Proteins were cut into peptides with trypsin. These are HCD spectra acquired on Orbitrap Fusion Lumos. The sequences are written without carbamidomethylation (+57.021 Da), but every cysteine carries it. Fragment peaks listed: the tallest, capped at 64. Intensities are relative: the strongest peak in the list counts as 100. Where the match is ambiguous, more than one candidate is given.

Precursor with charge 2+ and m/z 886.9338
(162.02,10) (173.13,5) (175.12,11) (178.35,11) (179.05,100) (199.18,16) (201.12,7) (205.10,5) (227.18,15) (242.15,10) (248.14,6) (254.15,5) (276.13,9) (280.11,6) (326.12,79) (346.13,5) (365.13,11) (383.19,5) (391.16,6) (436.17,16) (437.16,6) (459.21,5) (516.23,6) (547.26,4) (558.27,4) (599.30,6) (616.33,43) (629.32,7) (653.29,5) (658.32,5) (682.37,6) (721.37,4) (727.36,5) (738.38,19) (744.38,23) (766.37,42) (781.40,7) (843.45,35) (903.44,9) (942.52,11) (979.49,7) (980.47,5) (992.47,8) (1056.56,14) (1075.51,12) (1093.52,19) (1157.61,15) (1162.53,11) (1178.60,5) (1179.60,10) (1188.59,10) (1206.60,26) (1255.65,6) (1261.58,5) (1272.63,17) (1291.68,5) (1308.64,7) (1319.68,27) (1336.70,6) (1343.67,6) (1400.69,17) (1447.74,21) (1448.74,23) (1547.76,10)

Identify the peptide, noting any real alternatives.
{"ISEEVAHPETLLQFC": "99%"}

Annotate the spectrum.
a2 (173.13) | y1 (179.05) | int LL-CO (199.18) | b2 (201.12) | int LL (227.18) | int LQ (242.15) | int QF-CO (248.14) | int QF (276.13) | y2 (326.12) | int SEE (346.13) | y3-H2O (436.17) | b4 (459.21) | b10++ (547.26) | y10-H2O++ (599.30) | b6 (629.32) | int PETLLQ (682.37) | a7 (738.38) | b7 (766.37) | y6 (781.40) | b9 (992.47) | b10-H2O (1075.51) | b10 (1093.52) | a11 (1178.60) | b11-H2O (1188.59) | b11 (1206.60) | b12 (1319.68) | b13 (1447.74) | b13 isotope (1448.74)

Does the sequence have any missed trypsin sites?
Missed sites: 0.